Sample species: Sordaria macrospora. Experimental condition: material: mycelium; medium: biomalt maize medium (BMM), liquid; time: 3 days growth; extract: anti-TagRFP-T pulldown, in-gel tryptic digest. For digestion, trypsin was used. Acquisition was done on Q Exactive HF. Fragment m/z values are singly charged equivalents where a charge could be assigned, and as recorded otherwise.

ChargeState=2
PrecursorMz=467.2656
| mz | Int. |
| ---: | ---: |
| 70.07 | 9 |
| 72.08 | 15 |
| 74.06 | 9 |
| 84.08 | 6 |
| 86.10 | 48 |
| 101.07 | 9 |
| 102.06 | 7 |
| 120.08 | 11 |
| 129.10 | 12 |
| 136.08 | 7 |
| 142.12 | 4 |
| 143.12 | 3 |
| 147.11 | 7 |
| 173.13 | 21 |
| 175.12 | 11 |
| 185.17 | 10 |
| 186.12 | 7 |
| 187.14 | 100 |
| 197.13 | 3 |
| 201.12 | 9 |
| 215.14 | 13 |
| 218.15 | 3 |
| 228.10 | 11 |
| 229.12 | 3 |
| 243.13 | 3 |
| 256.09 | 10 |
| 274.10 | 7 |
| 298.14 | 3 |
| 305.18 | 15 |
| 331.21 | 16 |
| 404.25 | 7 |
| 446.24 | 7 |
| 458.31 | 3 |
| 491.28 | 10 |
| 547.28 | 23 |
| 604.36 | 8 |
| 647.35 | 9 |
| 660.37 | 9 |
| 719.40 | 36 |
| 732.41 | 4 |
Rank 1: TIDLSVSAK 0.99
Mods: none; Chemical formula: C40H72N10O15; Intensity explained: 60%; Backbone bonds with an ion: 7 of 8; From protein: ATP synthase subunit 5, mitochondrial (SMACR_02347, A0A8S8ZVN6); Protein positions: 199-207; Order not fixed by the main ion series: T1-I2
Fragment ions: 72.08 imm V, 74.06 a1, 84.08 imm K-17, 86.10 imm L/I, 129.10 y1-18, 147.11 y1, 187.14 a2, 197.13 b2-18, 201.12 y2-17, 215.14 b2, 218.15 y2, 229.12 int(ID), 305.18 y3, 404.25 y4, 491.28 y5, 604.36 y6, 719.40 y7